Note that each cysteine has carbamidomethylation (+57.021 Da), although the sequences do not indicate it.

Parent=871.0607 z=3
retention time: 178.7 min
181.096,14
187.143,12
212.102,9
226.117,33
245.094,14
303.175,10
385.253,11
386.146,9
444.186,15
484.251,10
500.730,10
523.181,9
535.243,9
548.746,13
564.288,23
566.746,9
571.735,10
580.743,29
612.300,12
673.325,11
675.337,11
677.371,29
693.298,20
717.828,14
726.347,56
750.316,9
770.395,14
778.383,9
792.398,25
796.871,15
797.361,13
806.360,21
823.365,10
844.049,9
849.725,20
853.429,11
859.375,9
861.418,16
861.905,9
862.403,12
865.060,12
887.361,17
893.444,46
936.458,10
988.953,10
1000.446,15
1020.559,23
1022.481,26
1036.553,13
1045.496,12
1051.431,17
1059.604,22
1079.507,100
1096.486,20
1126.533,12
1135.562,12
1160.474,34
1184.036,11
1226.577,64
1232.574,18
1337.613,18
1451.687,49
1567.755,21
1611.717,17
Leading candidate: M[+15.9949]PDYINHICPQFGETDINFQR
ID confidence: almost certain
Formula: C114H167N31O36S2
Calculated monoisotopic mass: 2610.1631 Da
Precursor mass error: -1.1 ppm
Measured neutral mass: 2610.160 Da
Order not fixed by the main ion series: I5-N6, P10-Q11, N18-F19, Q20-R21
Peak identities:
- y2, 303.175
- y4, 564.288
- y5, 677.371
- y6, 792.398
- y7, 893.444
- y8, 1022.481
- y9, 1079.507
- y10, 1226.577
- y12, 1451.687
- y12++, 726.347
- y13, 1611.717
- y13++, 806.360
- y18++, 1126.533
- y19++, 1184.036
- y20++, 1232.574
- b2, 245.094
- b4, 523.181
- b6, 750.316
- b7, 887.361
- b7++, 444.186
- b8, 1000.446
- b8++, 500.730
- b9, 1160.474
- b9++, 580.743
- b11++, 693.298
- y11-NH3, 1337.613
- y12-NH3++, 717.828
- y13-H2O++, 797.361
- b2-CH4SO, 181.096
- b7-CH4SO, 823.365
- b8-CH4SO, 936.458
- b9-CH4SO, 1096.486
- b9-H2O++, 571.735
- a7, 859.375
- p-CH4SO+++, 849.725
- p-H2O+++, 865.060
- PQ internal, 226.117
- CPQ internal, 386.146

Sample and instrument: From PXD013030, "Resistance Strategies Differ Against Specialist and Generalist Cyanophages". Sample conditions: organism: Synechococcus; treatment: cyanophage infection. The digest was prepared with trypsin. Mass spectrometer: Q Exactive. Fragmentation method: HCD.